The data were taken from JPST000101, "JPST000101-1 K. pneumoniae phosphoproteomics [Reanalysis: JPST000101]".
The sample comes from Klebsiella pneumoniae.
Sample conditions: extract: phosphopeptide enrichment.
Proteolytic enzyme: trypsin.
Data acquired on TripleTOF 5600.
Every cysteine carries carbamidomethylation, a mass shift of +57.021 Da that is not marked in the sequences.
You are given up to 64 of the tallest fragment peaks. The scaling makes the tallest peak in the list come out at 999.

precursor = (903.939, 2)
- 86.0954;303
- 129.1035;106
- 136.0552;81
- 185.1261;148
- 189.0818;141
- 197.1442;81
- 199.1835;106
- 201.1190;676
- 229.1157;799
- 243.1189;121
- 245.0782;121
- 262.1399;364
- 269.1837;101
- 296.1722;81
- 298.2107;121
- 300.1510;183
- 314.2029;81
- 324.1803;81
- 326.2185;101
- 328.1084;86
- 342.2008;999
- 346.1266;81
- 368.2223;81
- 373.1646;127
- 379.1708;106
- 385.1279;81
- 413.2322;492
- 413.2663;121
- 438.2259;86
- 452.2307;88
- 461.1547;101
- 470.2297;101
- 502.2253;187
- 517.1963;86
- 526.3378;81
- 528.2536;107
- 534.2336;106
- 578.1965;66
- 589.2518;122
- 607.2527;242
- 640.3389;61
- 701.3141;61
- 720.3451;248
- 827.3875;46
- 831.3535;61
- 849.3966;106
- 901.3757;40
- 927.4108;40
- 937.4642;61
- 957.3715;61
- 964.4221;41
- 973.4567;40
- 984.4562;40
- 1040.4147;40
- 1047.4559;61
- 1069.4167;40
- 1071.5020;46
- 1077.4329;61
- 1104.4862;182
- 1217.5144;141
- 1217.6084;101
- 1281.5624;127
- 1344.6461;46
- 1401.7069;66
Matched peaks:
262.1399	y2
607.2527	y5
720.3451	y6
849.3966	y7
964.4221	y8
1281.5624	y11
229.1157	b2
342.2008	b3
413.2322	b4
129.1035	y1-H2O
373.1646	y3-H2O
589.2518	y5-H2O
314.2029	a3
245.0782	internal-DE
298.2107	internal-IIA
346.1266	internal-SEE
461.1547	internal-SEED
86.0954	L/I immonium
Best match: DIIAILGM[+15.9949]DELSEEDK (secure)
Molecular formula: C76H127N17O31S
Bond coverage: 9 of 15
Protein: ATP synthase subunit beta (atpD, A6TG36)
Taxon: Klebsiella pneumoniae
Measured neutral mass: 1805.863 Da
Order taken from the database: D1-I2, L6-M8, S12-E14, D15-K16